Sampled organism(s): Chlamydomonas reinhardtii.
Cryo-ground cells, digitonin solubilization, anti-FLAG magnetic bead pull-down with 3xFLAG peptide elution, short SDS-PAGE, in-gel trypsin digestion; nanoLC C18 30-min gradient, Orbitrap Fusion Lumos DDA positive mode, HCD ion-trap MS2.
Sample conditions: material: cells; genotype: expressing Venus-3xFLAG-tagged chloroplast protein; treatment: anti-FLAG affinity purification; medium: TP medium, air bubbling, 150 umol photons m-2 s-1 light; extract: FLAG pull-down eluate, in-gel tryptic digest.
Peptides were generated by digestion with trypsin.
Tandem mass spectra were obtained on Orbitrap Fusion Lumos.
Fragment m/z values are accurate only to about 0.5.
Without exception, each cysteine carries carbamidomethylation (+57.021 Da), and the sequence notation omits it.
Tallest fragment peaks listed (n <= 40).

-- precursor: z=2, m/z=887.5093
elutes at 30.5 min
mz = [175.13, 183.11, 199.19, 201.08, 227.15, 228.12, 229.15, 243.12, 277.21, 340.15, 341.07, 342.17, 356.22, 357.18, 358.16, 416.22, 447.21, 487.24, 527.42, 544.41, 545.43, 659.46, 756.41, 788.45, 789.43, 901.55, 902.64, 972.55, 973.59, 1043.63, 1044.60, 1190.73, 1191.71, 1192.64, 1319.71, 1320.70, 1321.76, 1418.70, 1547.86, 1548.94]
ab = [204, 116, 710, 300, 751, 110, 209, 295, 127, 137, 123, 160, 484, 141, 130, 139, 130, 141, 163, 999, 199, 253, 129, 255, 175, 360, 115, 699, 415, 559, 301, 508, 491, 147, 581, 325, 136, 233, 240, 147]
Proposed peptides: {"LLEVEFAALEDKKLR": "99%"}
Modifications: none
Matched intensity: 75%
Neutral mass: 1773.004 Da
Residues whose order the peaks leave open: K13-L14
Peak assignments:
m/z 175.13: y1 +R
m/z 416.22: y3 +KL
m/z 544.41: y4 +K
m/z 659.46: y5 +D
m/z 788.45: y6 +E
m/z 901.55: y7 +L
m/z 972.55: y8 +A
m/z 487.24: y8^2
m/z 1043.63: y9 +A
m/z 1190.73: y10 +F
m/z 1319.71: y11 +E
m/z 1418.70: y12 +V
m/z 1547.86: y13 +E
m/z 227.15: b2 +LL
m/z 356.22: b3 +E
m/z 527.42: y4-NH3
m/z 199.19: a2
m/z 357.18: b3 M+1
m/z 545.43: y4 M+1
m/z 902.64: y7 M+1
m/z 973.59: y8 M+1
m/z 1044.60: y9 M+1
m/z 1320.70: y11 M+1
m/z 1548.94: y13 M+1